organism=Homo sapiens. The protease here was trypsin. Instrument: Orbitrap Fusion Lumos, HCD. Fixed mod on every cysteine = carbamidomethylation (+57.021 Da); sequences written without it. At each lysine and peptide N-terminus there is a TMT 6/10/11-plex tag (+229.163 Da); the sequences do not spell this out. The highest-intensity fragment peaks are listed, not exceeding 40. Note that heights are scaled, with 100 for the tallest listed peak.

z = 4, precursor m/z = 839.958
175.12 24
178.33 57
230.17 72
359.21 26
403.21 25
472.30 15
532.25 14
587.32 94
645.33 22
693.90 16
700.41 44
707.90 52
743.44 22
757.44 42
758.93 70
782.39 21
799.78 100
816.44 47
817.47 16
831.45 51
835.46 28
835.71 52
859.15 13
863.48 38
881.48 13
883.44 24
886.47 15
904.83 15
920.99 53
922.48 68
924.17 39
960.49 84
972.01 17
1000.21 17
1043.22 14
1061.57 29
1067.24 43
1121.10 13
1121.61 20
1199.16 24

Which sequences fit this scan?
ELDIMEPKVPDDIYKTHLENNR
Assignment confidence: very high
Alternatives: n/a

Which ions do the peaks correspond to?
y1 = 175.12 | cleaved tag = 230.17 | b1 = 359.21 | y3 = 403.21 | b2 = 472.30 | y4 = 532.25 | b3 = 587.32 | y5 = 645.33 | b4 = 700.41 | b8(2+) = 707.90 | b9(2+) = 757.44 | y10(2+) = 758.93 | y6 = 782.39 | y16(3+) = 799.78 | y11(2+) = 816.44 | b5 = 831.45 | precursor-H2O(4+) = 835.46 | precursor-NH3(4+) = 835.71 | b16(3+) = 859.15 | b11(2+) = 863.48 | y7 = 883.44 | y18(3+) = 886.47 | b17(3+) = 904.83 | b12(2+) = 920.99 | y13(2+) = 922.48 | y19(3+) = 924.17 | b6 = 960.49 | y14(2+) = 972.01 | y21(3+) = 1000.21 | b21(3+) = 1061.57 | y16(2+) = 1199.16

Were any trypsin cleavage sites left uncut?
The peptide has 2, after K8 and K15.

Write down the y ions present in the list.
y1, y3, y4, y5, y6, y7, y10, y11, y13, y14, y16, y18, y19 and y21.